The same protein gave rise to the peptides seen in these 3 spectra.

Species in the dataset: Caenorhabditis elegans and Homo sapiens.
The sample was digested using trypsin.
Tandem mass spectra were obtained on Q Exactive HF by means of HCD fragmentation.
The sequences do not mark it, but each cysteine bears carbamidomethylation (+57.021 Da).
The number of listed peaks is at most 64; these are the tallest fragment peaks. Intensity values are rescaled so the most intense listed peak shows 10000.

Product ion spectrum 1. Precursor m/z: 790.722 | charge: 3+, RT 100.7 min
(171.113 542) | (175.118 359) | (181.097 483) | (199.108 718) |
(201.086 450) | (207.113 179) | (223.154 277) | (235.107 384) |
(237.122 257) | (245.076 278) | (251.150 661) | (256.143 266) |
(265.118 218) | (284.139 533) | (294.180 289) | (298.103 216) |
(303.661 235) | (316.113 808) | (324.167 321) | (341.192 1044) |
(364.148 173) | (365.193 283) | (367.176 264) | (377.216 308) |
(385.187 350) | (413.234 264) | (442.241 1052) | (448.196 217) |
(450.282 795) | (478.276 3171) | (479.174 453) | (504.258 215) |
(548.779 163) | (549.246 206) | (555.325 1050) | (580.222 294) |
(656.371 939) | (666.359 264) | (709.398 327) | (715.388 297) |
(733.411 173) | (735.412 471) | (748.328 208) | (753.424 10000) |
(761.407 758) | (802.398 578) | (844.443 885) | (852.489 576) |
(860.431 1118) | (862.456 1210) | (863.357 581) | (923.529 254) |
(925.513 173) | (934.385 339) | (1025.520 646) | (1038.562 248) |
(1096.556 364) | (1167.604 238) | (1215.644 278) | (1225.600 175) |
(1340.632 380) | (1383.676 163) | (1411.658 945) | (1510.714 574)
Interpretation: HLGGIPWTYAEDAVPTLTP[Oxidation]CR (highly likely, 90%)
Labelled peaks: 175.12: y1, 448.20: y3, 549.25: y4, 860.43: y7, 251.15: b2, 365.19: b4, 478.28: b5, 761.41: b7, 862.46: b8, 1025.52: b9, 1096.56: b10, 548.78: b10²⁺, 1225.60: b11, 1340.63: b12, 1411.66: b13, 1510.71: b14, 844.44: b8-H2O, 504.26: b9-H2O²⁺, 223.15: a2, 450.28: a5, 733.41: a7, 298.10: AED-H2O internal, 316.11: AED internal, 364.15: YAE internal, 367.18: PWT-H2O internal, 385.19: PWT internal, 479.17: YAED internal, 748.33: PWTYAE internal

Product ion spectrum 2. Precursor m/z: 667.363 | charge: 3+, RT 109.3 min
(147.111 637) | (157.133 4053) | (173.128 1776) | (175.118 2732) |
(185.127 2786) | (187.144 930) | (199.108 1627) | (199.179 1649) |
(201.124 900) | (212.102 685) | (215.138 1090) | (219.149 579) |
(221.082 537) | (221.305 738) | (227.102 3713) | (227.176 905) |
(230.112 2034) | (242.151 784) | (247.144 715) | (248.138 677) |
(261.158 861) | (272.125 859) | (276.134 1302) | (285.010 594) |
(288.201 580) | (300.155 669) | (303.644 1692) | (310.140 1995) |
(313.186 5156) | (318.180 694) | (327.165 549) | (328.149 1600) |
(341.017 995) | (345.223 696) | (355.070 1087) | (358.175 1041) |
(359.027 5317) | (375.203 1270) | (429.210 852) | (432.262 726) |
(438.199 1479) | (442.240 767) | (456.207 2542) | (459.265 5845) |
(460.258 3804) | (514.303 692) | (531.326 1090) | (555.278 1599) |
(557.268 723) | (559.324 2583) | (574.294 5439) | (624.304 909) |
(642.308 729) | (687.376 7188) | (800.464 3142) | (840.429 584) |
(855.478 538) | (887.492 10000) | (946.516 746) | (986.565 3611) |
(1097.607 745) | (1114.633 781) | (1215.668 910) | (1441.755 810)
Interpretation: ALQFVPETQVSLLDNGLR (almost certain, 99%)
Labelled peaks: 175.12: y1, 288.20: y2, 345.22: y3, 459.27: y4, 574.29: y5, 687.38: y6, 800.46: y7, 887.49: y8, 986.57: y9, 1114.63: y10, 1215.67: y11, 1441.76: y13, 185.13: b2, 313.19: b3, 460.26: b4, 559.32: b5, 557.27: y5-NH3, 1097.61: y10-NH3, 442.24: b4-H2O, 157.13: a2, 432.26: a4, 531.33: a5, 173.13: SL-CO internal, 199.11: PE-CO internal, 199.18: LL-CO internal, 201.12: SL internal, 212.10: TQ-H2O internal, 219.15: FV-CO internal, 227.10: PE internal, 227.18: LL internal, 230.11: TQ internal, 242.15: LQ internal, 247.14: FV internal, 248.14: QF-CO internal, 276.13: QF internal, 310.14: PET-H2O internal, 328.15: PET internal, 375.20: QFV internal, 456.21: PETQ internal, 555.28: PETQV internal, 642.31: PETQVS internal

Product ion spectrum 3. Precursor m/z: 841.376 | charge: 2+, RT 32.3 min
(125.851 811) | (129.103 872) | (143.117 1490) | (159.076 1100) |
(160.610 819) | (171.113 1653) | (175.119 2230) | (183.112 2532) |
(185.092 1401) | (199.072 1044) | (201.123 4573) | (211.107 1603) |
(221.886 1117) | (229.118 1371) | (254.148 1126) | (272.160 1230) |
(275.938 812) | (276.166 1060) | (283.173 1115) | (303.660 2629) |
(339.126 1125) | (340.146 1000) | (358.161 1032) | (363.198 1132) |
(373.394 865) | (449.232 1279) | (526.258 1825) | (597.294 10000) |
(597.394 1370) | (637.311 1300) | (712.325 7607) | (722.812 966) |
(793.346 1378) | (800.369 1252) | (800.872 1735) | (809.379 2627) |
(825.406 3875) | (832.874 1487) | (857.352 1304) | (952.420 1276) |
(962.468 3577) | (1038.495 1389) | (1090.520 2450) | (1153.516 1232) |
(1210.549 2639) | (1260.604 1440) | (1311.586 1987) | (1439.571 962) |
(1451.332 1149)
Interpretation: EVESM[Oxidation]GAHLN[Deamidated]AYSTR (almost certain, 99%)
Labelled peaks: 175.12: y1, 276.17: y2, 363.20: y3, 526.26: y4, 597.29: y5, 712.33: y6, 825.41: y7, 962.47: y8, 1090.52: y10, 229.12: b2, 358.16: b3, 857.35: b8, 211.11: b2-H2O, 340.15: b3-H2O, 793.35: b8-CH4SO, 952.42: b9-H2O, 201.12: a2, 809.38: prec-CH4SO²⁺, 832.87: prec-NH3²⁺

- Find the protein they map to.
  Cytochrome b-c1 complex subunit 1, mitochondrial (UQCRC1, P31930, Homo sapiens).

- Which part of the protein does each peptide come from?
  ALQFVPETQVSLLDNGLR (41-58), EVESMGAHLNAYSTR (112-126), HLGGIPWTYAEDAVPTLTPCR (249-269).

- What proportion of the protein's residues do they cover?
  Sequence coverage: 54/480 residues, 11%.